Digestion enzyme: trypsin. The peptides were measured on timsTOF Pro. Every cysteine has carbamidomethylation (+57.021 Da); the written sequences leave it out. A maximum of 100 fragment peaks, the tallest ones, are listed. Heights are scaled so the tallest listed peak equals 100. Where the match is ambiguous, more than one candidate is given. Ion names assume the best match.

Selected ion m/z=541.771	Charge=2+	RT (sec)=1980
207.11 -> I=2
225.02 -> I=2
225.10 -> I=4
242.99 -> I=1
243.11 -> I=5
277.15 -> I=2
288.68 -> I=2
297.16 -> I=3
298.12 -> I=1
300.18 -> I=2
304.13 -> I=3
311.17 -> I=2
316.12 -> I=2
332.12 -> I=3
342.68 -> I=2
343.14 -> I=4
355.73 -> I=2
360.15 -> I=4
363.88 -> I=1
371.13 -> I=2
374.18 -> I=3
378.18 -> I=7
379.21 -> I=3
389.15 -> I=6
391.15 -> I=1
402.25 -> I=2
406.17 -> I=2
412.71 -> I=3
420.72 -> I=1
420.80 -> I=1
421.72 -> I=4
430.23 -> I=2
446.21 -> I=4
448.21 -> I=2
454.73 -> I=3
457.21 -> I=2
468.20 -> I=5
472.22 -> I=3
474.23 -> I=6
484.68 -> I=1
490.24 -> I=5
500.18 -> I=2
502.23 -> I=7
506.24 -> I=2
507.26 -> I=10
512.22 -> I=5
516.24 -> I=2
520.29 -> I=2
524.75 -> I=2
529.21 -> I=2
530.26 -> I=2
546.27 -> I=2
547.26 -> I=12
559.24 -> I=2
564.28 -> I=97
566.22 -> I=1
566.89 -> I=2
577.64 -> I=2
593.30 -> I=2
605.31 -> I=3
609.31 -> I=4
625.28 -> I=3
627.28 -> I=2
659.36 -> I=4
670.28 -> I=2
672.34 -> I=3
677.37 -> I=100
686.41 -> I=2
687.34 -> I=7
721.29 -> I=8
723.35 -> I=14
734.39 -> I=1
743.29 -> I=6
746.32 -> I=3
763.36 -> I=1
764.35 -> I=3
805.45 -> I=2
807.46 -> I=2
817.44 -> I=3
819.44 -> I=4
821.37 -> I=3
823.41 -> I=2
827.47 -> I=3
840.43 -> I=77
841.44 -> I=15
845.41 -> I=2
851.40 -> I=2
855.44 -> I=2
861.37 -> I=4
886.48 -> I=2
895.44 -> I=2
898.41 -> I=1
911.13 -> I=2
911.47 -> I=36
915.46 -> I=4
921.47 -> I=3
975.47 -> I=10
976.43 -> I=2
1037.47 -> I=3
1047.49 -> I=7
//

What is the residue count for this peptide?
The peptide has 10 residues.

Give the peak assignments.
m/z 379.21: y3 +GFR
m/z 507.26: y4 +Q
m/z 564.28: y5 +G
m/z 677.37: y6 +L
m/z 840.43: y7 +Y
m/z 420.72: y7++
m/z 911.47: y8 +A
m/z 406.17: b4
m/z 547.26: y5-NH3
m/z 823.41: y7-NH3
m/z 225.10: b3-H2O
m/z 389.15: b4-NH3
m/z 502.23: b5-NH3
m/z 277.15: internal-YL

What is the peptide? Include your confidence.
GNAYLGQGFR
P(correct): 99%

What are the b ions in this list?
b4.